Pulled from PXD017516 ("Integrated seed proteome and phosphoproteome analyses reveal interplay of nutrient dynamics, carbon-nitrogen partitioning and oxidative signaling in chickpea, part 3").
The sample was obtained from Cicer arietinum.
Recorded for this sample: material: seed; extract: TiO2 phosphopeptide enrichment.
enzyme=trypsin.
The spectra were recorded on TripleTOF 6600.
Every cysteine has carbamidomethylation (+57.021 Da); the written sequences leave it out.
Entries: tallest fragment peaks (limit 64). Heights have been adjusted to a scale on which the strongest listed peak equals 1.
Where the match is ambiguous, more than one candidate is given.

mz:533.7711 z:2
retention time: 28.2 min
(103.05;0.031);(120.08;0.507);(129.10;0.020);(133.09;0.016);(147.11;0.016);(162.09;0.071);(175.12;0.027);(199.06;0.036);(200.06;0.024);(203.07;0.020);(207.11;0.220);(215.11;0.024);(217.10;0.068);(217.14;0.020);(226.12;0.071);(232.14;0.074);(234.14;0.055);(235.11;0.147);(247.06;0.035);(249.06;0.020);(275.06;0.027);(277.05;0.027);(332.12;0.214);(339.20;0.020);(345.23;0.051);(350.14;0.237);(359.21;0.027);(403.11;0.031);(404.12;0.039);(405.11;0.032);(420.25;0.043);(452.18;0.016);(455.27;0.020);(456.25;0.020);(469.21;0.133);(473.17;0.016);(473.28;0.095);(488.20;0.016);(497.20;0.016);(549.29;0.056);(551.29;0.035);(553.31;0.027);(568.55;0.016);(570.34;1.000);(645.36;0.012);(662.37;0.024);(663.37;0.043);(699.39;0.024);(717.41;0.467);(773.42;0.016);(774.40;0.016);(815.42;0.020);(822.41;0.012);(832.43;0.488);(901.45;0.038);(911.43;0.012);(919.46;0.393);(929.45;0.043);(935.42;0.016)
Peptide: FSDFPQLGR
Confidence: very strong, 99%
Alternative assignments: none found
Mods: none | Chemical formula: C49H71N13O14 | Monoisotopic mass: 1065.5243 Da | Bonds covered: 8 of 8 | Stretches of unproven order: none
Ions assigned:
m/z 570.34: y5+
m/z 120.08: imm F
m/z 832.43: y7+
m/z 717.41: y6+
m/z 919.46: y8+
m/z 350.14: b3+
m/z 207.11: a2+
m/z 332.12: b3-H2O+
m/z 235.11: b2+
m/z 469.21: a4+
m/z 473.28: y4+
m/z 232.14: y2+
m/z 226.12: internal-PQ
m/z 217.10: b2-H2O+
m/z 345.23: y3+
m/z 901.45: y8-H2O+
m/z 175.12: y1+
m/z 359.21: y6++
m/z 553.31: y5-NH3+
m/z 215.11: y2-NH3+
m/z 203.07: internal-SD
m/z 339.20: internal-PQL
m/z 455.27: y4-H2O+
m/z 456.25: y4-NH3+
m/z 497.20: b4+